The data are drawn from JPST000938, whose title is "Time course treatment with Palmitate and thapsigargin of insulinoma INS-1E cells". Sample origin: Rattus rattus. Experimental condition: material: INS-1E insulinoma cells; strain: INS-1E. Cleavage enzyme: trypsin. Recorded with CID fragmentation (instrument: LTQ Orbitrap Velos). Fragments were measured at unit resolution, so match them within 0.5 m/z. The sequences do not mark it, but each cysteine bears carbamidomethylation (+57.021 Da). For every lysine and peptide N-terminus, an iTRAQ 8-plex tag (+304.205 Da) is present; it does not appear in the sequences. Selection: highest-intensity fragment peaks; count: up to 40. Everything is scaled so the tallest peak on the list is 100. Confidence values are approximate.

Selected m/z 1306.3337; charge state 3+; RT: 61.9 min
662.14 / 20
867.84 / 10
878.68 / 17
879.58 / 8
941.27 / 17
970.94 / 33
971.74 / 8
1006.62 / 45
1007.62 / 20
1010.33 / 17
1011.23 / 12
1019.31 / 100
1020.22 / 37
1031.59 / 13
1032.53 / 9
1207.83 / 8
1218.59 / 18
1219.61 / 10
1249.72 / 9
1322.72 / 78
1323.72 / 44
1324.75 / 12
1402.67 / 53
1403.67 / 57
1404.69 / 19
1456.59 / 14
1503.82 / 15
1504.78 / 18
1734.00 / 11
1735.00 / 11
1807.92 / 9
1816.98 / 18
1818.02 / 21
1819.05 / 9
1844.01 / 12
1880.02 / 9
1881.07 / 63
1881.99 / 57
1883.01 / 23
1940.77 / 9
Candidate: NKENLDPSNLM[Oxidation]PPPNQTPSPDQPFALSTSR
Confidence: highly likely
Modifications: oxidation on M11
Formula: C155[13C]14H270N46[15N]2O56S
Precursor mass error: -2.4 ppm
Matched intensity: 69%
From protein: Holocytochrome c-type synthase (Hccs, D3ZL85)
Measured neutral mass: 3915.979 Da
Residues the ladder does not order: N1-D6, P7-L10, P13-Q16, P18-S19, P20-D21, P23-R30
What each peak is:
662.14 / 20 <b6²⁺>
867.84 / 10 <b10²⁺>
878.68 / 17 <y8>
879.58 / 8 <y8 M+1>
941.27 / 17 <b11²⁺>
970.94 / 33 <y18²⁺>
971.74 / 8 <none>
1006.62 / 45 <y9>
1007.62 / 20 <y9 M+1>
1010.33 / 17 <y19-H2O²⁺>
1011.23 / 12 <none>
1019.31 / 100 <y19²⁺>
1020.22 / 37 <none>
1031.59 / 13 <none>
1032.53 / 9 <none>
1207.83 / 8 <b5 or b16²⁺>
1218.59 / 18 <y11>
1219.61 / 10 <y11 M+1>
1249.72 / 9 <none>
1322.72 / 78 <b6>
1323.72 / 44 <b6 M+1>
1324.75 / 12 <none>
1402.67 / 53 <y13>
1403.67 / 57 <none>
1404.69 / 19 <none>
1456.59 / 14 <b21²⁺>
1503.82 / 15 <y14>
1504.78 / 18 <none>
1734.00 / 11 <b10>
1735.00 / 11 <b10 M+1>
1807.92 / 9 <none>
1816.98 / 18 <none>
1818.02 / 21 <none>
1819.05 / 9 <none>
1844.01 / 12 <none>
1880.02 / 9 <none>
1881.07 / 63 <b11>
1881.99 / 57 <b11 M+1>
1883.01 / 23 <none>
1940.77 / 9 <none>